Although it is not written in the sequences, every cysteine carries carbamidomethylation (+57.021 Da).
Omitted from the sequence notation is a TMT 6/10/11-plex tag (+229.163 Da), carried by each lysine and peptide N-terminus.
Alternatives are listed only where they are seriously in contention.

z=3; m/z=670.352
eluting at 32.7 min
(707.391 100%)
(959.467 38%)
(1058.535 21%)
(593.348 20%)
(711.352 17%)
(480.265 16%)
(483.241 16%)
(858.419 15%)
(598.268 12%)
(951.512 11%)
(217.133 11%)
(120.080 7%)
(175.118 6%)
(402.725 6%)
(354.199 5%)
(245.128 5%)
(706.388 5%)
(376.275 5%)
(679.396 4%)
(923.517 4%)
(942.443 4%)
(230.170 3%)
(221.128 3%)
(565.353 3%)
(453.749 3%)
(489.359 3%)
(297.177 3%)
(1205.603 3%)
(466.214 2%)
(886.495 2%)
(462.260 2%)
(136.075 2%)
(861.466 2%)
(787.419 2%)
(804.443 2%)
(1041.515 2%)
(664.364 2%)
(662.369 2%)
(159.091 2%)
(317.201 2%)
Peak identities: 175.118 is y1, 483.241 is y4, 598.268 is y5, 711.352 is y6, 858.419 is y7, 959.467 is y8, 1058.535 is y9, 1205.603 is y10, 317.201 is b1, 480.265 is b2, 593.348 is b3, 707.391 is b4, 804.443 is b5, 951.512 is b6, 466.214 is y4-NH3, 942.443 is y8-NH3, 1041.515 is y9-NH3, 787.419 is b5-NH3, 565.353 is a3, 679.396 is a4, 923.517 is a6, 217.133 is int(PF-CO), 245.128 is int(PF), 120.080 is imm(F), 136.075 is imm(Y), 230.170 is whole tag
Peptide: SYINPFVTFLDNGHR (99%)
Calculated monoisotopic mass: 2008.0370 Da
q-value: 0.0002
Protein match: Protein transport protein SEC24 (CTHT_0048450, G0SB06)
Residues: 268-282

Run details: Derived from Thermochaetoides thermophila. Proteolysis: trypsin. Measured on Q Exactive Plus (HCD).